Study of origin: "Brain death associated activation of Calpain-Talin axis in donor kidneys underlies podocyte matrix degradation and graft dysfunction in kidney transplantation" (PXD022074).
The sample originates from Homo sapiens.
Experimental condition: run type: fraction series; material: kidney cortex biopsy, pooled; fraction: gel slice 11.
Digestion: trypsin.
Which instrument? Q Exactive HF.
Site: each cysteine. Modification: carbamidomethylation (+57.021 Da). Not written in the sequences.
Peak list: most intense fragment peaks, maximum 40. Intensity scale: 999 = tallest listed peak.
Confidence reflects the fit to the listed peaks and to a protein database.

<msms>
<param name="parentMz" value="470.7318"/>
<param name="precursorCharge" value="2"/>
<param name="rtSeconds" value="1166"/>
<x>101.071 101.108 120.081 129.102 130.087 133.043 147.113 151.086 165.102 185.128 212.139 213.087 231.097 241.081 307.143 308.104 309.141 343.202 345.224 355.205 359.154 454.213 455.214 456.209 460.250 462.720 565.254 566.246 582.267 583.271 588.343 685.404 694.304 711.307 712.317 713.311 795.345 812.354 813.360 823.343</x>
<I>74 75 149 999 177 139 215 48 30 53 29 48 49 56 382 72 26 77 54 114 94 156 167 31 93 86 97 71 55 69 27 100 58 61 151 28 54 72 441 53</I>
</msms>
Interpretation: KTEQFCK
Confidence in the match: 99%
Lower-ranked matches: n/a
Source protein: Carnitine O-palmitoyltransferase 2, mitochondrial (CPT2, P23786) | Residues: 79-85 | Taxon: Homo sapiens | Neutral mass: 939.449 Da | Residues whose order the peaks leave open: none
Identified fragments: 101.071: imm. Q, 101.108: a(1), 120.081: imm. F, 129.102: y(1)-H2O, 130.087: y(1)-NH3, 133.043: imm. C(cam), 147.113: y(1), 212.139: b(2)-H2O, 307.143: y(2), 359.154: TEQ internal, 454.213: y(3), 565.254: y(4)-NH3, 582.267: y(4), 711.307: y(5), 795.345: y(6)-NH3, 812.354: y(6)